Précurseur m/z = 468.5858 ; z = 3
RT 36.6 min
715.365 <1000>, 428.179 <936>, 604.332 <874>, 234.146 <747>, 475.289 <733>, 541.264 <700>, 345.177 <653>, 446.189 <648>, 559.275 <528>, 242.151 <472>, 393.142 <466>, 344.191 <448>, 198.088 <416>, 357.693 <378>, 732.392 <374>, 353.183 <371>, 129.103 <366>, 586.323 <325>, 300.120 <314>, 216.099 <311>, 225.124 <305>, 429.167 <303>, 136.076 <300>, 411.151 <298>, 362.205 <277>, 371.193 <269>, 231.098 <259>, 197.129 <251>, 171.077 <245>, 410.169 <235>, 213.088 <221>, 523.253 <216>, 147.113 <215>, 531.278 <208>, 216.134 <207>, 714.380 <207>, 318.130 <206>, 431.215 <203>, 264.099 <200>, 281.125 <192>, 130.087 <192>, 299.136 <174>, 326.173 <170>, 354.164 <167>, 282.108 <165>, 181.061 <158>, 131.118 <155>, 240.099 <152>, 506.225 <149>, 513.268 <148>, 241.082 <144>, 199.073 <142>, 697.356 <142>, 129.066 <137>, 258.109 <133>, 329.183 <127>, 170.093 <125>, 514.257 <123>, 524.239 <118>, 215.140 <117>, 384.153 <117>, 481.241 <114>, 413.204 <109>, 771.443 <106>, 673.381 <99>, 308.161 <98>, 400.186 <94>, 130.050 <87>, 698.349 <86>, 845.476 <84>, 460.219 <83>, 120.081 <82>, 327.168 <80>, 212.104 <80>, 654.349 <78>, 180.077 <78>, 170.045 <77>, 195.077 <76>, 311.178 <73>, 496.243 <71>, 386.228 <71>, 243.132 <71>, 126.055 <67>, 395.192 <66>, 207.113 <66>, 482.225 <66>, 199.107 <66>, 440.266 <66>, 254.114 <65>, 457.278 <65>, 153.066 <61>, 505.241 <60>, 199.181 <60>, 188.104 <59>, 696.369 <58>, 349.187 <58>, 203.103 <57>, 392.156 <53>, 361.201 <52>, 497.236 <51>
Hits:
  QSTEILQELQSK | 0.99
Modifications: none
Molecular formula: C59H102N16O23
Calculated monoisotopic mass: 1402.7304 Da
Explained intensity: 66%
Bond coverage: 9 of 11
Protein's organism: Homo sapiens
Neutral mass: 1402.736 Da
Peak identities: 129.103 y1-H2O, 130.087 y1-NH3, 147.113 y1, 188.104 a2, 198.088 b2-H2O, 199.073 b2-NH3, 203.103 internal TE-CO, 213.088 internal TE-H2O, 216.099 b2, 216.134 y2-H2O, 231.098 internal TE, 234.146 y2, 240.099 internal QE-H2O, 242.151 internal LQ, 258.109 internal QE, 299.136 b3-H2O, 300.120 b3-NH3, 318.130 internal STE, 329.183 internal LQS, 344.191 y3-H2O, 345.177 y3-NH3, 353.183 internal LQE-H2O, 357.693 y6-H2O²⁺, 362.205 y3, 371.193 internal LQE, 428.179 b4-H2O, 429.167 b4-NH3, 431.215 internal STEI, 446.189 b4, 457.278 y4-H2O, 475.289 y4, 531.278 a5, 541.264 b5-H2O, 559.275 b5, 586.323 y5-H2O, 604.332 y5, 654.349 b6-H2O, 714.380 y6-H2O, 715.365 y6-NH3, 732.392 y6, 845.476 y7

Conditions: The sample analysed here came from Homo sapiens. The sample was digested using trypsin. The technique used to fragment the peptides was HCD.